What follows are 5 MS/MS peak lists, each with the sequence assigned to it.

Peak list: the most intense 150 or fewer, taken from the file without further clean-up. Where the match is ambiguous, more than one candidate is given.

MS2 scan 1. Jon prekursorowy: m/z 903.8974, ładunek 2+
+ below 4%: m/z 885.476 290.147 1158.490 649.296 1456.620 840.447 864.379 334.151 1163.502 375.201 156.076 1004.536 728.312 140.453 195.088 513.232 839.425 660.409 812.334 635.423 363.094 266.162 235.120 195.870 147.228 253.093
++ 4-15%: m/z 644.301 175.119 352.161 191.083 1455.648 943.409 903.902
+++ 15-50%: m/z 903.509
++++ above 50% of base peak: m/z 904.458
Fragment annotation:
175.119 → y1
290.147 → y2
644.301 → y6
943.409 → y9
1158.490 → y11
1455.648 → y14
728.312 → y14 2+
352.161 → b3
649.296 → b6
864.379 → b8
1163.502 → b11
334.151 → b3-H2O
903.902 → precursor 2+
235.120 → internal HP
253.093 → internal DH
513.232 → internal PAESQ
Top hit: VDHPAESQPSDPAADDR
Estimated probability: 90%
Elemental formula: C73H111N23O31; Matched intensity: 25%; Bond coverage: 6 of 16; Species: Streptomyces rimosus

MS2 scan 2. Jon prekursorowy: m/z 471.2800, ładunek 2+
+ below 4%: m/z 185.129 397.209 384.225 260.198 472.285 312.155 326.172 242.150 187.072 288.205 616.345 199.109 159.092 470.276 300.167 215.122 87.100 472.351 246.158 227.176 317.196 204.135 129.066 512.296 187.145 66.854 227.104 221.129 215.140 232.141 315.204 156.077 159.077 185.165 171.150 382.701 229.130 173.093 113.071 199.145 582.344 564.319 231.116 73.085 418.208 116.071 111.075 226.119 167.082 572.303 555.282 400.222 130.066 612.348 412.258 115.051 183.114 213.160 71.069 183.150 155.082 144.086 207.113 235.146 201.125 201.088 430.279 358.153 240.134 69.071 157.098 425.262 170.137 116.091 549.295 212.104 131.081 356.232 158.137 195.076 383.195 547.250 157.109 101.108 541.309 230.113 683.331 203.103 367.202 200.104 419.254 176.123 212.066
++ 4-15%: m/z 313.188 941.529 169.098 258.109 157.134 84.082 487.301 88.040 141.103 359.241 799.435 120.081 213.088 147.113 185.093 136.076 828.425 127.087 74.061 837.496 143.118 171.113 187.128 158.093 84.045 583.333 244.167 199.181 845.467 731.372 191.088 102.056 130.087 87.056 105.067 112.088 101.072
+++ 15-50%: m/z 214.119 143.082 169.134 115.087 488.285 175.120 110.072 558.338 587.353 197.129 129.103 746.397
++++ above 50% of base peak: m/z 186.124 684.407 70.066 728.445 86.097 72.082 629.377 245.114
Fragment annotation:
175.120 → y1
246.158 → y2
317.196 → y3
430.279 → y4
487.301 → y5
558.338 → y6
629.377 → y7
728.445 → y8
214.119 → b2
313.188 → b3
384.225 → b4
157.109 → y1-H2O
158.093 → y1-NH3
229.130 → y2-NH3
300.167 → y3-NH3
541.309 → y6-NH3
612.348 → y7-NH3
367.202 → b4-NH3
87.056 → a1
186.124 → a2
356.232 → a4
200.104 → internal AAG
242.150 → internal VAA
72.082 → Imm-V
86.097 → Imm-L/I
112.088 → Imm-R-NH3
73.085 → Imm-V M+1
87.100 → Imm-L/I M+1
176.123 → y1 M+1
187.128 → a2 M+1
215.122 → b2 M+1
Top hit: NVVAAGLAAR
Estimated probability: 99%
Elemental formula: C40H72N14O12; Matched intensity: 38%; Bond coverage: 8 of 9; Species: Streptomyces rimosus

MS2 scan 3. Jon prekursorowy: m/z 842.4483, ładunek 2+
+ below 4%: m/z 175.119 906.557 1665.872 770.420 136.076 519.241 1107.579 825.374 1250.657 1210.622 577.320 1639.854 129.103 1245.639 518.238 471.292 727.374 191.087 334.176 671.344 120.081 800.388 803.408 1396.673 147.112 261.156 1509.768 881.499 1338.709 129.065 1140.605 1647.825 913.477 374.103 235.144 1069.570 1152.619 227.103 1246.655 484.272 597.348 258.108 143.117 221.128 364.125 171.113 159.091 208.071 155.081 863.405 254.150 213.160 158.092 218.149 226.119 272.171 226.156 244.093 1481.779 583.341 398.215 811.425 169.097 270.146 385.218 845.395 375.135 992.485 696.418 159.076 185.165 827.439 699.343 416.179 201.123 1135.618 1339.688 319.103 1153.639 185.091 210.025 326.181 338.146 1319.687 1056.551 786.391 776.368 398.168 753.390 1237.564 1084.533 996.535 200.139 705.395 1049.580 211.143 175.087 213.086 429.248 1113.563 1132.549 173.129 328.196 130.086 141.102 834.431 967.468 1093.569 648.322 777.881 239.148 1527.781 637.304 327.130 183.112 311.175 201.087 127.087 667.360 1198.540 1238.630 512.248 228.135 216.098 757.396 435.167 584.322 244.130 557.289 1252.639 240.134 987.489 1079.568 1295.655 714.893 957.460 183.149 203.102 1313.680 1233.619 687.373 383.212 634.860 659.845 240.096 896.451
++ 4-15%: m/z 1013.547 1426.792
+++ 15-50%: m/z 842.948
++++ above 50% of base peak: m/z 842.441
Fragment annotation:
175.119 → y1
577.320 → y5
803.408 → y7
1013.547 → y9
634.860 → y11 2+
1426.792 → y13
129.065 → b2
258.108 → b3
416.179 → b5
671.344 → b7
881.499 → b9
1107.579 → b11
1238.630 → b12
1339.688 → b13
1396.673 → b14
1509.768 → b15
158.092 → y1-NH3
328.196 → y3-NH3
429.248 → y4-NH3
786.391 → y7-NH3
996.535 → y9-NH3
1152.619 → y10-NH3
1338.709 → y12-NH3
705.395 → y13-NH3 2+
240.096 → b3-H2O
398.168 → b5-H2O
1210.622 → a12
1481.779 → a15
Top hit: GAEASVRPLPEMTGLR
Estimated probability: 99%
Elemental formula: C71H122N22O23S; Matched intensity: 13%; Bond coverage: 10 of 15; Species: Streptomyces rimosus

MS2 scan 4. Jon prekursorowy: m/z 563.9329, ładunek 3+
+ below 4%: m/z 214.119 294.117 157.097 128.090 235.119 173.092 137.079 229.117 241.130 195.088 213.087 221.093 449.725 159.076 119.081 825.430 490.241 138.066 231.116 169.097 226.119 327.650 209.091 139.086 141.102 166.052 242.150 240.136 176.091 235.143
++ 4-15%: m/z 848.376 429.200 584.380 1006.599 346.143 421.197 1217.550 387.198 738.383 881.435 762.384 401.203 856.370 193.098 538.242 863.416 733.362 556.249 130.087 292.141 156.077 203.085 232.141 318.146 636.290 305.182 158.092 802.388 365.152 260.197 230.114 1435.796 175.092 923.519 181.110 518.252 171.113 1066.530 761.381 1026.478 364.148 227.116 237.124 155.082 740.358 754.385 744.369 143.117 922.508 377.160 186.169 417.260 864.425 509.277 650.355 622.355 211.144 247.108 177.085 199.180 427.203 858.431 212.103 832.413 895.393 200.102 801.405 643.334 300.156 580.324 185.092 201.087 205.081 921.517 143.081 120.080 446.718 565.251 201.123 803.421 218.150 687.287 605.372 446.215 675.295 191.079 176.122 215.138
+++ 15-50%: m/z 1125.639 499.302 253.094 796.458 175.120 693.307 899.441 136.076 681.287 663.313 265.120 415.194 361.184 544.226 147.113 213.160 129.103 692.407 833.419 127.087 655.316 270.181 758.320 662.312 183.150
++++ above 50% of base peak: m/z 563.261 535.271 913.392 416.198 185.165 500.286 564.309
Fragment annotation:
175.120 → y1
427.203 → y3
556.249 → y4
655.316 → y5
754.385 → y6
825.430 → y7
1066.530 → y10
226.119 → b2
681.287 → b7
158.092 → y1-NH3
538.242 → y4-H2O
209.091 → b2-NH3
176.122 → y1 M+1
Top hit: QPEGPDGPSAVVEHDR
Estimated probability: 90%
Elemental formula: C70H108N22O27; Matched intensity: 8%; Bond coverage: 9 of 15; Species: Streptomyces rimosus

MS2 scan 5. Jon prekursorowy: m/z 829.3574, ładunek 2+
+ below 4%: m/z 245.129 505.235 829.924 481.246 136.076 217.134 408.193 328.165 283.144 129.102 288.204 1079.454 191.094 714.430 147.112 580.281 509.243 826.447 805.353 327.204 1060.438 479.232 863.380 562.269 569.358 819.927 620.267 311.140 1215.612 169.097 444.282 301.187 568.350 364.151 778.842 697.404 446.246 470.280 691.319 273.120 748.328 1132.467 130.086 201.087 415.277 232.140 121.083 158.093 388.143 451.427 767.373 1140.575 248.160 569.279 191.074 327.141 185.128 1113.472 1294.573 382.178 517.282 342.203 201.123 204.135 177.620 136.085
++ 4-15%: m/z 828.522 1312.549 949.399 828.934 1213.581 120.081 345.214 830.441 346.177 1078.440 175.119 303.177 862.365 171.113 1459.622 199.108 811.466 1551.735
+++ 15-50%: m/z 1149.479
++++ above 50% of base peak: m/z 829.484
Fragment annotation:
175.119 → y1
232.140 → y2
303.177 → y3
505.235 → y5
620.267 → y6
748.328 → y7
805.353 → y8
862.365 → y9
949.399 → y10
1078.440 → y11
1149.479 → y12
1312.549 → y13
1459.622 → y14
778.842 → y15 2+
199.108 → b2
346.177 → b3
509.243 → b4
580.281 → b5
158.093 → y1-NH3
1060.438 → y11-H2O
1132.467 → y12-NH3
328.165 → b3-H2O
562.269 → b5-H2O
691.319 → b6-H2O
171.113 → a2
481.246 → a4
201.087 → internal AE
217.134 → internal PF-CO
245.129 → internal PF
283.144 → internal FY-CO
311.140 → internal FY
364.151 → internal YAE
382.178 → internal FYA
408.193 → internal PFY
479.232 → internal PFYA
120.081 → Imm-F
136.076 → Imm-Y
121.083 → Imm-F M+1
Top hit: TPFYAESGGQDSDAGR
Estimated probability: 99%
Elemental formula: C69H100N20O28; Matched intensity: 42%; Bond coverage: 14 of 15; Species: Streptomyces rimosus

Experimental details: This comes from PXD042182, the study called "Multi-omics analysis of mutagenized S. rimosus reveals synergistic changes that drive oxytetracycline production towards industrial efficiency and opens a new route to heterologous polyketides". The sample comes from Streptomyces rimosus subsp. rimosus. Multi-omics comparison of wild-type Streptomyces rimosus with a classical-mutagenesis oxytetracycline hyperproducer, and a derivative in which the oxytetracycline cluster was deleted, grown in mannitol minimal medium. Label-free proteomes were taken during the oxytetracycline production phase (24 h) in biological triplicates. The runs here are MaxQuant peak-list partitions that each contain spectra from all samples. The digest was prepared with trypsin. Data were collected on Q Exactive HF. These are deconvoluted peaks, so an ion of higher charge, the precursor included, can appear at its 1+ m/z.